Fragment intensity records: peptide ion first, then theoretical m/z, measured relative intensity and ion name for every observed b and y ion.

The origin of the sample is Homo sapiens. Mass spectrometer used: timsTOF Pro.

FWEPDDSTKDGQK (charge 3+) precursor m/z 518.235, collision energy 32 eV
(332.1928 | 53) (y3+)
(334.1550 | 55) (b2+)
(463.1976 | 44) (b3+)
(545.7542 | 86) (y10++)
(575.3148 | 100) (y5+)
(676.3624 | 75) (y6+)
(763.3945 | 83) (y7+)
(878.4214 | 80) (y8+)
(993.4484 | 52) (y9+)
(1090.5011 | 19) (y10+)

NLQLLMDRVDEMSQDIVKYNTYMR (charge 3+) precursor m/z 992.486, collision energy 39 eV
(356.1928 | 78) (b3+)
(469.2769 | 85) (b4+)
(537.7737 | 7) (y8++)
(582.3610 | 33) (b5+)
(594.3157 | 19) (y9++)
(684.3134 | 62) (y5+)
(715.8585 | 38) (y11++)
(828.4284 | 40) (b7+)
(847.3767 | 78) (y6+)
(889.4160 | 68) (y14++)
(894.9164 | 100) (b15++)
(975.4717 | 60) (y7+)
(996.4637 | 33) (y16++)
(1074.5143 | 44) (y17++)
(1074.5400 | 47) (y8+)
(1132.0277 | 40) (y18++)
(1187.6241 | 29) (y9+)
(1198.6249 | 66) (b10+)
(1302.6511 | 64) (y10+)

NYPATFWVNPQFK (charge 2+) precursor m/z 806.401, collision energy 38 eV
(278.1135 | 24) (b2+)
(375.1663 | 28) (b3+)
(422.2398 | 36) (y3+)
(446.2034 | 66) (b4+)
(519.2925 | 32) (y4+)
(633.3355 | 62) (y5+)
(732.4039 | 100) (y6+)
(918.4832 | 42) (y7+)
(1065.5516 | 31) (y8+)
(1166.5994 | 37) (y9+)
(1237.6365 | 34) (y10+)
(1334.6892 | 6) (y11+)

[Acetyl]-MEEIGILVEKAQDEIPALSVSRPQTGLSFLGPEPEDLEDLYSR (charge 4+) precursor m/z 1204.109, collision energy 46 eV
(425.2143 | 46) (y3+)
(545.2276 | 27) (b4+)
(653.3253 | 56) (y5+)
(715.3331 | 79) (b6+)
(731.8384 | 42) (y12++)
(749.8765 | 46) (b13++)
(760.3492 | 100) (y13++)
(927.4856 | 79) (b8+)
(1069.5181 | 68) (y19++)
(1236.5742 | 39) (y10+)
(1255.6603 | 8) (b11+)
(1519.6910 | 35) (y13+)